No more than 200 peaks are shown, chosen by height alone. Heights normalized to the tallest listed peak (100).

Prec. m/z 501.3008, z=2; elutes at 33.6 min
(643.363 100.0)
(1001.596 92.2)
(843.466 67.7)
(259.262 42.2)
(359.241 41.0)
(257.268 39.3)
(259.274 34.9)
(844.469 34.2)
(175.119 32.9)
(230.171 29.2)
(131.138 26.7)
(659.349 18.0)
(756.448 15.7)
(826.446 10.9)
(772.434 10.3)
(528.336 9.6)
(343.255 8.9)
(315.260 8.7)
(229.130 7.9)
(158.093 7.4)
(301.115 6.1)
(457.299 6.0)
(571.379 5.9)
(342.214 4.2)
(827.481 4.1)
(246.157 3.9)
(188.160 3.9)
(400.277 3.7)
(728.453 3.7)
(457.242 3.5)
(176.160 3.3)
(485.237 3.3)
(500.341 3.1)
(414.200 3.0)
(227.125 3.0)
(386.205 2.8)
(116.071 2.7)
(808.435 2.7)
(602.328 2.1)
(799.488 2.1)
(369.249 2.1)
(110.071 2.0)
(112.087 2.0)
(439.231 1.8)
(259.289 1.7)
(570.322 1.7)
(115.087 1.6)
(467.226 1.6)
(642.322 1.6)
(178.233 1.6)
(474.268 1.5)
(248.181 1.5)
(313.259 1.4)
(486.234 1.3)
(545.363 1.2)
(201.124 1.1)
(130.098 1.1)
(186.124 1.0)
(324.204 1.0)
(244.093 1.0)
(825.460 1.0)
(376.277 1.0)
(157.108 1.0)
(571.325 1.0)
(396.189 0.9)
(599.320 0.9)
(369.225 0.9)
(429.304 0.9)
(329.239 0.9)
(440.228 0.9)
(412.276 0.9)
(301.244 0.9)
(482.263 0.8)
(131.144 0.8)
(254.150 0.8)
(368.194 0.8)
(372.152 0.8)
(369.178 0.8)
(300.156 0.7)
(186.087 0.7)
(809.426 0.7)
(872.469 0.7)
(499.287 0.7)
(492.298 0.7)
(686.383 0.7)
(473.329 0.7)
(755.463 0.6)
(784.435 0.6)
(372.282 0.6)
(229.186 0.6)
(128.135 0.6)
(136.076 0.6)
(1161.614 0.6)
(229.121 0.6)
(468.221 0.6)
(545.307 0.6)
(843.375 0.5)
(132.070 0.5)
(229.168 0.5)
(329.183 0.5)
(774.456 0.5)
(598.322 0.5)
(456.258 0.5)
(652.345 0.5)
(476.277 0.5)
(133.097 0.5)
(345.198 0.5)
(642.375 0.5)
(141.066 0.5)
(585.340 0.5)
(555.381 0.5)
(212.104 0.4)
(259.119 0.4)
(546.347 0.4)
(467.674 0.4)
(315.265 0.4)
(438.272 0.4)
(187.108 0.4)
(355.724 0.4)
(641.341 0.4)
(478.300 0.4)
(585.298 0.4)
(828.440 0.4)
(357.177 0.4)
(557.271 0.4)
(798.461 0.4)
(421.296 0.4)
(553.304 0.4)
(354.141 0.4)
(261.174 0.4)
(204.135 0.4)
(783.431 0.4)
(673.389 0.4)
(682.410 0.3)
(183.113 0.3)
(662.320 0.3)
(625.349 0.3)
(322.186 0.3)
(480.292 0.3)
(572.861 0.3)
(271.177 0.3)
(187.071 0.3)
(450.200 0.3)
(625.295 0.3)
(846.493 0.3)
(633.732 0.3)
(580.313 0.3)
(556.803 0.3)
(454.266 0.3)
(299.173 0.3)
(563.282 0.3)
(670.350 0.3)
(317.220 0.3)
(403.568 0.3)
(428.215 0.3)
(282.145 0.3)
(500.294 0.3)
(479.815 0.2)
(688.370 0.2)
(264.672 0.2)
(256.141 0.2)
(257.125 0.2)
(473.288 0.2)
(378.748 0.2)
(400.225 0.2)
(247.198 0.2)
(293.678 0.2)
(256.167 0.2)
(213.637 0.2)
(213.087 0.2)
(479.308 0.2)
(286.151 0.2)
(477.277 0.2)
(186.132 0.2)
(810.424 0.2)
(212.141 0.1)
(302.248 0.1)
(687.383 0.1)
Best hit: [TMT6plex]-LGGADIAR [0.99]
Theoretical neutral mass: 1000.5868 Da | Share of listed intensity explained: 58% | Protein's organism: Bacillus subtilis
Annotated peaks: 112.087 immonium R-NH3, 128.135 tag reporter, 131.138 tag reporter, 131.144 tag reporter, 157.108 y1-H2O, 158.093 y1-NH3, 175.119 y1, 186.087 int(GGA), 187.071 int(AD), 201.124 int(DI-CO), 229.121 int(DI), 229.130 y2-NH3, 230.171 tag ion, 244.093 int(GAD), 246.157 y2, 300.156 int(ADI), 301.115 int(GGAD), 315.260 a1, 342.214 y3-NH3, 343.255 b1, 357.177 int(GADI), 359.241 y3, 372.282 a2, 400.277 b2, 429.304 a3, 456.258 y4-H2O, 457.242 y4-NH3, 457.299 b3, 474.268 y4, 492.298 precursor-H2O²⁺, 500.341 a4, 528.336 b4, 545.307 y5, 585.298 y6-NH3, 602.328 y6, 625.349 b5-H2O, 641.341 y7-H2O, 642.322 y7-NH3, 643.363 b5, 659.349 y7, 728.453 a6, 756.448 b6, 799.488 a7, 827.481 b7, 1001.596 precursor

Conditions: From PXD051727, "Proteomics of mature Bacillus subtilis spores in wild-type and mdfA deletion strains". Taxonomy: Bacillus subtilis PY79. Conditions of this sample: strain: PY79; material: mature spores; extract: high pH reversed-phase peptide fraction; fraction: 3. Enzyme used for proteolysis: trypsin. Recorded on Orbitrap Fusion.